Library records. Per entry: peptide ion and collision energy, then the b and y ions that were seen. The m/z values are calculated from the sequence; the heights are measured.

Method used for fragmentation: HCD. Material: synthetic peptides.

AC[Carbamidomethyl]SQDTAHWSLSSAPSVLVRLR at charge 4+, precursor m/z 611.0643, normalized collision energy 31
175.119, int 6.0 <y1>;
232.075, int 20.0 <b2>;
319.107, int 1.0 <b3>;
470.309, int 7.0 <y8²⁺>;
505.827, int 3.0 <y9²⁺>;
549.343, int 5.0 <y10²⁺>;
569.993, int 9.0 <y15³⁺>;
592.859, int 15.0 <y11²⁺>;
593.672, int 2.0 <y16³⁺>;
627.355, int 9.0 <y17³⁺>;
649.401, int 8.0 <y12²⁺>;
665.697, int 16.0 <y18³⁺>;
692.917, int 23.0 <y13²⁺>;
708.383, int 11.0 <y19³⁺>;
737.394, int 100.0 <y20³⁺>;
785.957, int 24.0 <y14²⁺>;
790.738, int 7.0 <y21³⁺>;
854.486, int 9.0 <y15²⁺>;
890.005, int 4.0 <y16²⁺>;
940.529, int 2.0 <y17²⁺>;
998.042, int 6.0 <y18²⁺>

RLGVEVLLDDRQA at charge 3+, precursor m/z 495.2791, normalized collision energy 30
278.166, int 3.0 <b5²⁺>;
327.214, int 2.0 <b3>;
327.700, int 5.0 <b6²⁺>;
359.180, int 6.0 <y6²⁺>;
374.215, int 11.0 <y3>;
384.242, int 2.0 <b7²⁺>;
415.722, int 1.0 <y7²⁺>;
426.282, int 12.0 <b4>;
489.242, int 39.0 <y4>;
555.325, int 80.0 <b5>;
604.269, int 97.0 <y5>;
633.862, int 3.0 <b11²⁺>;
654.393, int 100.0 <b6>;
697.891, int 2.0 <b12²⁺>;
717.353, int 75.0 <y6>;
767.477, int 49.0 <b7>;
830.437, int 20.0 <y7>;
929.505, int 2.0 <y8>

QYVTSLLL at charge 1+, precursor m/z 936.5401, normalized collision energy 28
245.186, int 33.8 <y2>;
292.129, int 79.4 <b2>;
391.198, int 100.0 <b3>;
492.245, int 61.8 <b4>;
579.277, int 38.2 <b5>;
692.361, int 63.2 <b6>;
805.445, int 67.6 <b7>

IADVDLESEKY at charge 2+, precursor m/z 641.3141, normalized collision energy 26
182.081, int 8.0 <y1>;
185.128, int 50.0 <b2>;
300.155, int 40.0 <b3>;
310.176, int 12.0 <y2>;
399.224, int 8.0 <b4>;
439.219, int 3.0 <y3>;
514.251, int 10.0 <b5>;
526.251, int 17.0 <y4>;
550.777, int 2.0 <b10²⁺>;
584.772, int 2.0 <y10²⁺>;
627.335, int 4.0 <b6>;
655.293, int 15.0 <y5>;
756.377, int 4.0 <b7>;
768.377, int 18.0 <y6>;
883.404, int 54.0 <y7>;
972.452, int 4.0 <b9>;
982.473, int 23.0 <y8>;
1097.500, int 100.0 <y9>;
1100.547, int 3.0 <b10>;
1168.537, int 55.0 <y10>

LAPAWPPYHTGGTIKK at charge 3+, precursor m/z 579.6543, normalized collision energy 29
147.113, int 10.0 <y1>;
185.128, int 10.0 <b2>;
275.208, int 3.0 <y2>;
282.181, int 1.0 <b3>;
353.218, int 2.0 <b4>;
421.248, int 3.0 <y8²⁺>;
539.298, int 2.0 <b5>;
551.306, int 8.0 <y10²⁺>;
599.833, int 100.0 <y11²⁺>;
603.382, int 4.0 <y6>;
692.872, int 32.0 <y12²⁺>;
704.430, int 7.0 <y7>;
728.391, int 9.0 <y13²⁺>;
776.917, int 21.0 <y14²⁺>;
841.489, int 2.0 <y8>;
1101.605, int 7.0 <y10>;
1198.658, int 8.0 <y11>

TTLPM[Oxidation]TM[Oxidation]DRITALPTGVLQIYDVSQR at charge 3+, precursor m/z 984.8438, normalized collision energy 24
203.103, int 10.0 <b2>;
390.210, int 30.0 <y3>;
489.278, int 20.0 <y4>;
604.305, int 20.0 <y5>;
682.831, int 30.0 <b12²⁺>;
738.396, int 100.0 <y13²⁺>;
767.368, int 80.0 <y6>;
794.938, int 10.0 <y14²⁺>;
880.452, int 80.0 <y7>;
916.468, int 30.0 <b17²⁺>;
973.010, int 20.0 <b18²⁺>;
1008.511, int 70.0 <y8>;
1037.040, int 10.0 <b19²⁺>;
1121.595, int 50.0 <y9>;
1220.663, int 20.0 <y10>;
1277.685, int 20.0 <y11>;
1319.172, int 30.0 <y23²⁺>;
1364.655, int 20.0 <b12>;
1475.785, int 70.0 <y13>;
1477.739, int 60.0 <b13>